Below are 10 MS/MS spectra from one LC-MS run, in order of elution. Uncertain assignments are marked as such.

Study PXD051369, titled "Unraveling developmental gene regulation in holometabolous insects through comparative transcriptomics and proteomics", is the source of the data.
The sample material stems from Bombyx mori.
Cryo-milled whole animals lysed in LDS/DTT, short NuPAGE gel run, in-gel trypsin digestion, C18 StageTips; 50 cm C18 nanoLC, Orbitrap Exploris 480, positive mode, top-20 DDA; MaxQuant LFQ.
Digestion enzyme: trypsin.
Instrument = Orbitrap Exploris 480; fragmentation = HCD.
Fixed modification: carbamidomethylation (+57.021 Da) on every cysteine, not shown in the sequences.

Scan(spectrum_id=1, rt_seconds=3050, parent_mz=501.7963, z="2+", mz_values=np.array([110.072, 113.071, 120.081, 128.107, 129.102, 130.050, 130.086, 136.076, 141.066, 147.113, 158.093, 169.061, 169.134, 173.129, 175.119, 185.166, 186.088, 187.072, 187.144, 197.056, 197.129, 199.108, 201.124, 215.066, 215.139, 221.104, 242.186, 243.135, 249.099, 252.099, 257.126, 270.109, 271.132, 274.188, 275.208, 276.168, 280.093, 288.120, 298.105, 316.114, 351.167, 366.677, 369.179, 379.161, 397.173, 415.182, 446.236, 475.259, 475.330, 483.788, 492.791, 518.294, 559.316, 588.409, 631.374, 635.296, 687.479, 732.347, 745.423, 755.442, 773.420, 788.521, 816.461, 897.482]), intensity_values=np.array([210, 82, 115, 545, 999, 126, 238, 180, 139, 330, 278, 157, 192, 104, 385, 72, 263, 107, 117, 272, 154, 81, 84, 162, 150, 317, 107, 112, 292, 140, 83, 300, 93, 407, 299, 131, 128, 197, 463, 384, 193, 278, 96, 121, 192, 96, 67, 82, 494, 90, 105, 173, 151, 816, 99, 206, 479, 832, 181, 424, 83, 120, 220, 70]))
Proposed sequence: [Acetyl]-DGTVISLKK
Assignment confidence: likely
Explained peaks: 129.102 -> y1-H2O, 130.050 -> a1, 130.086 -> y1-NH3, 147.113 -> y1, 187.072 -> a2, 197.056 -> b2-H2O, 215.066 -> b2, 275.208 -> y2, 288.120 -> a3, 298.105 -> b3-H2O, 316.114 -> b3, 397.173 -> b4-H2O, 415.182 -> b4, 475.330 -> y4, 492.791 -> parent-H2O++, 588.409 -> y5, 687.479 -> y6, 788.521 -> y7

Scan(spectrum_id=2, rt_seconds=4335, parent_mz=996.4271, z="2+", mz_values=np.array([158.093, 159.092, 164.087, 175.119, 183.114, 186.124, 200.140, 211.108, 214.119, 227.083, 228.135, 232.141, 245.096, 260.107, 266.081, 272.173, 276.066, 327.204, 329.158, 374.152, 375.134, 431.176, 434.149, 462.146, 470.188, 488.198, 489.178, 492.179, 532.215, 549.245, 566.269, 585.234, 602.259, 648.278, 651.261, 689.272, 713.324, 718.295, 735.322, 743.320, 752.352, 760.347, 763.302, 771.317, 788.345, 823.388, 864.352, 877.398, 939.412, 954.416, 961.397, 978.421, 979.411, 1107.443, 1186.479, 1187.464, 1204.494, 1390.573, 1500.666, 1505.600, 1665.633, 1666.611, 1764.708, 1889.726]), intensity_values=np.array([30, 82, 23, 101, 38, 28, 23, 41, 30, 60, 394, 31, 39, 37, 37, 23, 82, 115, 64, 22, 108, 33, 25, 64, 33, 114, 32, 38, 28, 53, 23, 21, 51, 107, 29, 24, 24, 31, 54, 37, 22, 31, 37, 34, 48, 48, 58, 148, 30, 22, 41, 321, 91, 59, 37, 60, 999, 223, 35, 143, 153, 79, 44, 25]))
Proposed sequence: LNVCDWPENTDRPECS
Assignment confidence: probable
Precursor mass error: +12.4 ppm; Share of listed intensity explained: 66%
Explained peaks: 159.092 -> Imm-W, 186.124 -> int. NV-CO, 200.140 -> a2, 211.108 -> b2-NH3, 214.119 -> int. NV, 228.135 -> b2, 260.107 -> int. VC, 266.081 -> y2, 276.066 -> int. CD, 327.204 -> b3, 374.152 -> int. NVC, 375.134 -> int. VCD, 462.146 -> int. CDW, 489.178 -> int. NVCD, 492.179 -> y4, 585.234 -> b5-NH3, 602.259 -> b5, 648.278 -> y5, 713.324 -> int. PENTDR, 760.347 -> a6, 763.302 -> y6, 771.317 -> b6-NH3, 788.345 -> b6, 864.352 -> y7, 1107.443 -> y9, 1186.479 -> y10-H2O, 1187.464 -> y10-NH3, 1204.494 -> y10, 1390.573 -> y11, 1500.666 -> b12, 1505.600 -> y12, 1665.633 -> y13, 1764.708 -> y14

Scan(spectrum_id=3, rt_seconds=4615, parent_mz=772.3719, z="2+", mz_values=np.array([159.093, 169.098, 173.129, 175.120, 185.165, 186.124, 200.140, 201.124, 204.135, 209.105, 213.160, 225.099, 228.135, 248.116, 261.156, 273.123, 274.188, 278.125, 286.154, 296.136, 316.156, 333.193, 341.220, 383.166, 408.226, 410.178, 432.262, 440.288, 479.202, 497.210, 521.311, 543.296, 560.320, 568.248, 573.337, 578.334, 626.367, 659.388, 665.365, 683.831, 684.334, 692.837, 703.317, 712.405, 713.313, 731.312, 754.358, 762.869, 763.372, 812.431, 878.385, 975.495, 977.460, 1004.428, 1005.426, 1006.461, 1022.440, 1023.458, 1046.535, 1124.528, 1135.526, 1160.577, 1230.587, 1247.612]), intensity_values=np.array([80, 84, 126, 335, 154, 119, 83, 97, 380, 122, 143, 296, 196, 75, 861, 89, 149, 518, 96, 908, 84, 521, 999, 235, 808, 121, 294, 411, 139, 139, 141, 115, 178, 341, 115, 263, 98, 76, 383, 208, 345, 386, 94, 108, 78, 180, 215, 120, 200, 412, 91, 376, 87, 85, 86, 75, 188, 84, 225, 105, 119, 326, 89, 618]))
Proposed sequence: SAHSNAYFSGLFGGK isolated at M+1
Assignment confidence: confident
Share of listed intensity explained: 66%; Protein: CAAX prenyl protease (101739205, A0A8R2AMI0); Species: Bombyx mori
Explained peaks: 186.124 -> y2-H2O, 204.135 -> y2, 209.105 -> int. AH, 225.099 -> int. HS, 261.156 -> y3, 273.123 -> int. SNA, 278.125 -> b3-H2O, 296.136 -> b3, 383.166 -> b4, 408.226 -> y4, 410.178 -> int. AHSN, 479.202 -> b5-H2O, 497.210 -> b5, 521.311 -> y5, 568.248 -> b6, 578.334 -> y6, 665.365 -> y7, 683.831 -> y13-H2O++, 684.334 -> y13-H2O++ isotope, 692.837 -> y13++, 703.317 -> a7, 731.312 -> b7, 762.869 -> parent-H2O++, 763.372 -> parent-H2O++ isotope, 812.431 -> y8, 878.385 -> b8, 975.495 -> y9, 1004.428 -> b10-H2O, 1005.426 -> b10-H2O isotope, 1022.440 -> b10, 1046.535 -> y10, 1135.526 -> b11, 1160.577 -> y11, 1230.587 -> y12-NH3, 1247.612 -> y12

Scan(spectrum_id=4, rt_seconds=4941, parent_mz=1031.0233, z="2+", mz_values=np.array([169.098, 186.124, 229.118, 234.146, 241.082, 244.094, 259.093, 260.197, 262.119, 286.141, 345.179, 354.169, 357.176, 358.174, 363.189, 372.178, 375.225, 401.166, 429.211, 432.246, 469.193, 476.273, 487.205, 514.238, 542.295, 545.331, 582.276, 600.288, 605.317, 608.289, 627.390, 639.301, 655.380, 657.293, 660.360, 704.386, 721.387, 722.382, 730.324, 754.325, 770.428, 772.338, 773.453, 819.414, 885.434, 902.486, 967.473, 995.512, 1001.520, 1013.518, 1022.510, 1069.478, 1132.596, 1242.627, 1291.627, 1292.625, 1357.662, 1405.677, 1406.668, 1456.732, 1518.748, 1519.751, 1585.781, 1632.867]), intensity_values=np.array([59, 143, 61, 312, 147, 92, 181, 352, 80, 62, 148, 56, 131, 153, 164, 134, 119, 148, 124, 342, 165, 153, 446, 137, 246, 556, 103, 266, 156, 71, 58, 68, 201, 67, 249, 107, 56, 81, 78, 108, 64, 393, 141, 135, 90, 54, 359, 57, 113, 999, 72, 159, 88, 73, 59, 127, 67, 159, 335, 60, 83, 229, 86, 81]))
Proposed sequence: GKGDALIN[Deamidated]CVNVDVEIESK
Assignment confidence: unlikely
Competing matches: GKGDALINCVN[Deamidated]VDVEIESK, unlikely; GKGDALINCVNVDVEIESK isolated at M+1, unlikely
Either deamidation, or the instrument picked a heavier isotope.
Protein: Juvenile hormone binding protein (brP2095, Q402D4); Species: Bombyx mori
Explained peaks (top candidate): 169.098 -> b2-NH3, 186.124 -> b2, 234.146 -> y2, 244.094 -> int. GDA, 345.179 -> y3-H2O, 354.169 -> int. EIE-H2O, 357.176 -> int. GDAL, 358.174 -> b4, 363.189 -> y3, 372.178 -> int. EIE, 429.211 -> b5, 476.273 -> y4, 542.295 -> b6, 605.317 -> y5, 627.390 -> a7, 655.380 -> b7, 704.386 -> y6, 819.414 -> y7, 1022.510 -> parent-NH3++, 1242.627 -> b12, 1291.627 -> y11, 1519.751 -> y13

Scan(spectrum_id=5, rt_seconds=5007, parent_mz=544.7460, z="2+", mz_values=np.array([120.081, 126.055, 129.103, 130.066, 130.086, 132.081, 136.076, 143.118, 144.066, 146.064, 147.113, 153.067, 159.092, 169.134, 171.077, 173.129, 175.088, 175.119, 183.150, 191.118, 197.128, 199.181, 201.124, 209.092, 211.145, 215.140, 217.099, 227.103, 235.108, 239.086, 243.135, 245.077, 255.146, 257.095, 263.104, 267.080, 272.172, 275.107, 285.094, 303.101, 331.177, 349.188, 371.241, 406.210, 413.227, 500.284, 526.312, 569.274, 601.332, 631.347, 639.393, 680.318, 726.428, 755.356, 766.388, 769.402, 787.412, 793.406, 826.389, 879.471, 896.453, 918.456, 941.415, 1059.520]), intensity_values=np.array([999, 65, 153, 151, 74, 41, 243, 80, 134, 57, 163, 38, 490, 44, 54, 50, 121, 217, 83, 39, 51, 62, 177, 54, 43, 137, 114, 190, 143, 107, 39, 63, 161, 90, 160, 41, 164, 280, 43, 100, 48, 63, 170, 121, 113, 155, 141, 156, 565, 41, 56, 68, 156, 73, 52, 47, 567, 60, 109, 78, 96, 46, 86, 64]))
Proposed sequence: FDAWYGW[Oxidation]K
Assignment confidence: likely
Explained peaks: 120.081 -> Imm-F, 129.103 -> y1-H2O, 130.086 -> y1-NH3, 136.076 -> Imm-Y, 147.113 -> y1, 159.092 -> Imm-W, 235.108 -> a2, 263.104 -> b2, 331.177 -> y2-H2O, 349.188 -> y2, 406.210 -> y3, 569.274 -> y4, 755.356 -> y5, 826.389 -> y6, 941.415 -> y7

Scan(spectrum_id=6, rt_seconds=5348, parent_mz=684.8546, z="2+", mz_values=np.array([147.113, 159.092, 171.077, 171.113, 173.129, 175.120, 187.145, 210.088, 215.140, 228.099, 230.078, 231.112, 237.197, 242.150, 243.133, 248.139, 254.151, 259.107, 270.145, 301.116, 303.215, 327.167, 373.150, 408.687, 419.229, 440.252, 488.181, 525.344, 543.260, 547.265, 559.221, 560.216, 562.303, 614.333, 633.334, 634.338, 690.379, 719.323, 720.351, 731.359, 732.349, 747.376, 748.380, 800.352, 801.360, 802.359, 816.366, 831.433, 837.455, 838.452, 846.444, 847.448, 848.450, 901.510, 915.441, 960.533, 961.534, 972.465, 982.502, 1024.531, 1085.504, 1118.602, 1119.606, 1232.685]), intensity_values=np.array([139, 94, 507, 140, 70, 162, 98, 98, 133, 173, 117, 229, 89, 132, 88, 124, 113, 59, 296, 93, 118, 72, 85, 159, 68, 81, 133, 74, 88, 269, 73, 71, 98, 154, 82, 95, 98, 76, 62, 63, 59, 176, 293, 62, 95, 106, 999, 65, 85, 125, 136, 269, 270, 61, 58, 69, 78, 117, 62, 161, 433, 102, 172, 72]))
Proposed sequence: GSTVWFTGLSGAGK isolated at M+1
Assignment confidence: likely
Explained peaks: 147.113 -> y1, 159.092 -> Imm-W, 228.099 -> b3-H2O, 327.167 -> b4-H2O, 419.229 -> y5, 690.379 -> y8, 837.455 -> y9, 838.452 -> y9 isotope

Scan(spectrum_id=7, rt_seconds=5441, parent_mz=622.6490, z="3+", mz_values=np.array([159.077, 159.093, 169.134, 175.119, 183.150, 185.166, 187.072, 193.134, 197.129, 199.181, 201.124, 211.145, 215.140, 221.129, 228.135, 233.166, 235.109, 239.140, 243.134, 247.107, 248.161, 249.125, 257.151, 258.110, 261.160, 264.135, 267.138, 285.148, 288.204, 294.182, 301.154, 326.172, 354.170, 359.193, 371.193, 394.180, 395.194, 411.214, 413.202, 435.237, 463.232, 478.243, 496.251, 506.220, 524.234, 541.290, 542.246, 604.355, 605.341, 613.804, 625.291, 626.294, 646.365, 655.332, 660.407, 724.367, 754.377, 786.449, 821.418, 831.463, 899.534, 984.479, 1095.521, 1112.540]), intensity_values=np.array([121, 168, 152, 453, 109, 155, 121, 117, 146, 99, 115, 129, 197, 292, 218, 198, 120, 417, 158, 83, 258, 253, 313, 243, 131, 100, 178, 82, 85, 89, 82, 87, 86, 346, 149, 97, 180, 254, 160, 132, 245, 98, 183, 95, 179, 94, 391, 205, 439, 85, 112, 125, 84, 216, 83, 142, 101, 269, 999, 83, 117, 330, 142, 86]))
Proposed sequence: [Acetyl]-ELQELVQYPVEHPDK
Assignment confidence: likely
Explained peaks: 257.151 -> a2, 267.138 -> b2-H2O, 285.148 -> b2, 326.172 -> int. PVE, 354.170 -> y6-NH3++, 359.193 -> y3, 371.193 -> int. LQE, 395.194 -> b3-H2O, 411.214 -> y7++, 413.202 -> b3, 463.232 -> int. PVEH, 478.243 -> y4-H2O, 496.251 -> y4, 524.234 -> b4-H2O, 542.246 -> b4, 625.291 -> y5, 655.332 -> b5, 724.367 -> y6, 754.377 -> b12++, 821.418 -> y7, 984.479 -> y8, 1095.521 -> y9-NH3, 1112.540 -> y9

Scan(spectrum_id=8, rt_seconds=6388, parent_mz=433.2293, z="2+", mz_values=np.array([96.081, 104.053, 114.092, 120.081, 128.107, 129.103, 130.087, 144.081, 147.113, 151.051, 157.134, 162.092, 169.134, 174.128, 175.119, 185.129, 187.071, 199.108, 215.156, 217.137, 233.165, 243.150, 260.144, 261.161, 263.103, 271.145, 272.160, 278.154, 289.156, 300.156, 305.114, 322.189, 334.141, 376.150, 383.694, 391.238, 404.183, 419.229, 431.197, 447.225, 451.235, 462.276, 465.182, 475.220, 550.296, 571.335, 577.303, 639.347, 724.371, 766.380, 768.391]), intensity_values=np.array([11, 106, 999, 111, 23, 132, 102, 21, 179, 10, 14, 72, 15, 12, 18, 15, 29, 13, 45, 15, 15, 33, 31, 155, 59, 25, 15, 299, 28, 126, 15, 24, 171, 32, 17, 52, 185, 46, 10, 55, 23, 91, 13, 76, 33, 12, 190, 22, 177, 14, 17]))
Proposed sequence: [Acetyl]-VFDAIMK
Assignment confidence: probable
Precursor mass error: +2.9 ppm; Share of listed intensity explained: 85%
Explained peaks: 104.053 -> Imm-M, 114.092 -> a1, 120.081 -> Imm-F, 129.103 -> y1-H2O, 130.087 -> y1-NH3, 147.113 -> y1, 157.134 -> int. AI-CO, 185.129 -> int. AI, 187.071 -> int. DA, 260.144 -> y2-H2O, 261.161 -> a2, 263.103 -> int. FD, 271.145 -> b2-H2O, 278.154 -> y2, 289.156 -> b2, 300.156 -> int. DAI, 334.141 -> int. FDA, 391.238 -> y3, 404.183 -> b3, 431.197 -> int. DAIM, 447.225 -> a4, 462.276 -> y4, 475.220 -> b4, 577.303 -> y5, 724.371 -> y6

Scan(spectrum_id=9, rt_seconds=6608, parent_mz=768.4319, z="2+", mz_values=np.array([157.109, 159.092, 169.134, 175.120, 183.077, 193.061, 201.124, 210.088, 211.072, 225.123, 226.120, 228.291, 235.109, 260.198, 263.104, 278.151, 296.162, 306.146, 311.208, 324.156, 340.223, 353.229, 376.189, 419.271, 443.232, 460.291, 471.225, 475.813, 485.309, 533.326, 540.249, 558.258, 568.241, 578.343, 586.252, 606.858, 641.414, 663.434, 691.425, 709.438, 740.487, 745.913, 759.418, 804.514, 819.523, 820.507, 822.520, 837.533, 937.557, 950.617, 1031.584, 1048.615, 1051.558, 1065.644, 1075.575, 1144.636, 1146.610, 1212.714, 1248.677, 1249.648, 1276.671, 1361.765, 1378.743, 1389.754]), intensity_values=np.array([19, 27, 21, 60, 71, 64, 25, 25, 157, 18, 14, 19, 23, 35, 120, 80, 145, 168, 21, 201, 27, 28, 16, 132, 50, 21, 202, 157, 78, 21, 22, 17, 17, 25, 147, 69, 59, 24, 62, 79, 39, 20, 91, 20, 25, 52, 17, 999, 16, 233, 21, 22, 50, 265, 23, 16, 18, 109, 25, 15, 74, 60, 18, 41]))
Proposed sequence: RFSPTMLLEALTR isolated at M+1
Assignment confidence: possible
Explained peaks: 157.109 -> y1-H2O, 175.120 -> y1, 460.291 -> y4, 759.418 -> parent-NH3++, 1075.575 -> b9, 1144.636 -> y10, 1146.610 -> b10, 1378.743 -> y12

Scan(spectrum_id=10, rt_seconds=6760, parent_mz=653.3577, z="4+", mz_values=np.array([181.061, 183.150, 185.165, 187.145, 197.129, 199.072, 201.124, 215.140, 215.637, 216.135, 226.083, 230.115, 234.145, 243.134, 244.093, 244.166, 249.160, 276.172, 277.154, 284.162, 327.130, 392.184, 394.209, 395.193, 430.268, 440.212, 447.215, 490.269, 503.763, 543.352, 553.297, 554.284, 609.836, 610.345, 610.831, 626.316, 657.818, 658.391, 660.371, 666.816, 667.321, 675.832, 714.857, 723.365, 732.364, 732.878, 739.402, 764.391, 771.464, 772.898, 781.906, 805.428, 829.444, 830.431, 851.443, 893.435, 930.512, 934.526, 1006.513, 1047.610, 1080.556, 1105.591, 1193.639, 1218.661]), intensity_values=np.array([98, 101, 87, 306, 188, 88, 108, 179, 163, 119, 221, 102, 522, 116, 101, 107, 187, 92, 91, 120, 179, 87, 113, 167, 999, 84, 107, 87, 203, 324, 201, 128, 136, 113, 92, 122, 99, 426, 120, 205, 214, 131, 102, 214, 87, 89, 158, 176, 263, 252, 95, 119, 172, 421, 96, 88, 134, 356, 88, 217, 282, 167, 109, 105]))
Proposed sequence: ENTIEELMRPHLVIYLDLPVSK isolated at M+1
Assignment confidence: probable
Share of listed intensity explained: 53%; Protein: NADH dehydrogenase [ubiquinone] 1 alpha subcomplex subunit 10, mitochondrial (101745480, A0A8R2ALS2); Species: Bombyx mori
Explained peaks: 187.145 -> int. TI-CO, 197.129 -> int. PV, 215.140 -> int. TI, 215.637 -> y4++, 216.135 -> y2-H2O, 226.083 -> b2-H2O, 234.145 -> y2, 243.134 -> int. IE, 244.093 -> b2, 249.160 -> int. IY-CO, 277.154 -> int. IY, 284.162 -> int. PVS, 327.130 -> b3-H2O, 392.184 -> int. YLD, 430.268 -> y4, 440.212 -> b4-H2O, 543.352 -> y5, 667.321 -> b11-NH3++, 675.832 -> b11++, 723.365 -> b12-H2O++, 732.364 -> b12++, 771.464 -> y7, 772.898 -> b13-H2O++, 781.906 -> b13++, 829.444 -> b14-H2O++, 934.526 -> y8, 1047.610 -> y9